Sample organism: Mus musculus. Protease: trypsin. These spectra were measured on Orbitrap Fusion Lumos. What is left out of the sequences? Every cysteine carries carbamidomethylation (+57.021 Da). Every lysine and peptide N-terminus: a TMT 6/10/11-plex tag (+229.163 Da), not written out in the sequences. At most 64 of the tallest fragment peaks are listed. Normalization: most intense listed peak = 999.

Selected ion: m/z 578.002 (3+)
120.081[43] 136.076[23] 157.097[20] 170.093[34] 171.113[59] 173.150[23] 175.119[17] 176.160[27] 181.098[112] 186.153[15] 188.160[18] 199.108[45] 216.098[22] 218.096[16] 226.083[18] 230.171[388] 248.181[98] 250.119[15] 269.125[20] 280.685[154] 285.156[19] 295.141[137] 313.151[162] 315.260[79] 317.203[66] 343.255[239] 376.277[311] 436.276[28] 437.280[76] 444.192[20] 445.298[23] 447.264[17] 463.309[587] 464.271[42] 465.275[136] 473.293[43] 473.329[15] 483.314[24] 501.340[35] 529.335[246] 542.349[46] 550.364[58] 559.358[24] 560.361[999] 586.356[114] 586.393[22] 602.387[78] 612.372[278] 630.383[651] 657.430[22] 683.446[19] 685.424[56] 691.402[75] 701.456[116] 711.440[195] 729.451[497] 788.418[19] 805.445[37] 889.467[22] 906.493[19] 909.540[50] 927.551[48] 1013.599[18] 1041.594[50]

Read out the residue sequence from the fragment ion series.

The 3+ precursor ion, m/z 578.002, has neutral mass 1730.984 Da.

Starting from water plus a proton (19.018), the y series reads from the C-terminus:
y1 376.277: +357.259 = K(+229.16)
y2 463.309: +87.032 = S
y3 560.361: +97.052 = P
y4 691.402: +131.041 = M
y5 805.445: +114.043 = N
y6 906.493: +101.048 = T
From the final y ion to the full peptide (MH+): 825.50 = a gap, left open

b series, reading in from the N-terminus, initial value a proton (1.007):
b1 343.255: +342.248 = L/I with the terminal +229.16
b2 529.335: +186.080 = W
b3 630.383: +101.048 = T
b4 729.451: +99.068 = V
b6 927.551: +198.100 = a gap consistent with P + T
b7 1041.594: +114.043 = N

Across the two ladders, b 729.451 to the complement of y 906.493: 97.05 = P

The spectrum is assigned to LWTVPTNMPSK, calculated mass 1730.980 Da. Caveat: nothing in these steps tells L from I.

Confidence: 0.99
Explained peaks: 171.11 = int(PT-CO) | 181.10 = int(PT-H2O) | 199.11 = int(PT) | 216.10 = int(TN) | 230.17 = whole tag | 280.69 = y3++ | 295.14 = int(PTN-H2O) | 313.15 = int(PTN) | 315.26 = a1 | 343.26 = b1 | 376.28 = y1 | 444.19 = int(PTNM) | 445.30 = y2-H2O | 463.31 = y2 | 501.34 = a2 | 529.34 = b2 | 542.35 = y3-H2O | 560.36 = y3 | 602.39 = a3 | 612.37 = b3-H2O | 630.38 = b3 | 691.40 = y4 | 701.46 = a4 | 711.44 = b4-H2O | 729.45 = b4 | 788.42 = y5-NH3 | 805.45 = y5 | 889.47 = y6-NH3 | 906.49 = y6 | 909.54 = b6-H2O | 927.55 = b6 | 1013.60 = a7 | 1041.59 = b7